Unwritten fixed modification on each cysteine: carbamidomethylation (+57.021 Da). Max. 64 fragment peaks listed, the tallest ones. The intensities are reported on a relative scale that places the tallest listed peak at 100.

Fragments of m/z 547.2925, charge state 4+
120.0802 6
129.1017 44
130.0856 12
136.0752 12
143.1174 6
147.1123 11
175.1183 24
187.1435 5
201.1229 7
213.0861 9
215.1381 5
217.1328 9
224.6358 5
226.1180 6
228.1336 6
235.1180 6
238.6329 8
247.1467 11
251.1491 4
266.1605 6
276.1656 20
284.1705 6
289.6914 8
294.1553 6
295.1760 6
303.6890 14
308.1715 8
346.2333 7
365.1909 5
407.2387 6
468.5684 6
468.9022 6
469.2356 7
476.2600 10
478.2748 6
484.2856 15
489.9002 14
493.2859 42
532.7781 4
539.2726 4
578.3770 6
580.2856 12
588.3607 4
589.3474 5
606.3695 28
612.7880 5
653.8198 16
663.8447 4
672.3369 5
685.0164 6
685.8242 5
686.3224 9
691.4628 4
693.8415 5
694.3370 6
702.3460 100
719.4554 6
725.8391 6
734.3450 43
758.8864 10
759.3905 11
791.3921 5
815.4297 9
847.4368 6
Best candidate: KAVGHLIPFM[+15.9949]EKEREETR
ID confidence: highly likely
PTMs: oxidation on M10
Intensity explained: 61%
Backbone bonds with an ion: 6 of 17
Protein: Methionine synthase (MTR, Q99707)
Protein positions: 742-759
Species: Homo sapiens
Stretches of unproven order: K1-H5, F9-E16
Peak assignments: 175.1183 (y1), 276.1656 (y2), 685.8242 (y10(2+)), 734.3450 (y11(2+)), 489.9002 (y11(3+)), 847.4368 (y13(2+)), 493.2859 (b5), 247.1467 (b5(2+)), 606.3695 (b6), 303.6890 (b6(2+)), 719.4554 (b7), 672.3369 (y5-18), 653.8198 (y10-64(2+)), 702.3460 (y11-64(2+)), 725.8391 (y11-17(2+)), 815.4297 (y13-64(2+)), 476.2600 (b5-17), 238.6329 (b5-17(2+)), 588.3607 (b6-18), 589.3474 (b6-17), 295.1760 (b6-17(2+)), 578.3770 (a6), 691.4628 (a7), 228.1336 (AVG internal), 294.1553 (VGH internal), 308.1715 (GHL internal), 365.1909 (AVGH internal), 407.2387 (VGHL internal), 120.0802 (immonium F), 686.3224 (y10(2+) isotope)

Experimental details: Sampled organism(s): Homo sapiens. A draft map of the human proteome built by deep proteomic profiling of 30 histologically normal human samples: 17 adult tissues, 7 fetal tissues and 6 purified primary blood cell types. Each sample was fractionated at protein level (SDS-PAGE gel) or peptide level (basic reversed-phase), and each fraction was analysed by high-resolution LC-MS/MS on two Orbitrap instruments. The sample: clinical group: histologically normal; time: fetal; material: heart; extract: basic reversed-phase peptide fractionation; method: basic reversed-phase fractionation, LTQ Orbitrap Elite; fraction: 28. Digested with trypsin. Fragmentation used: HCD.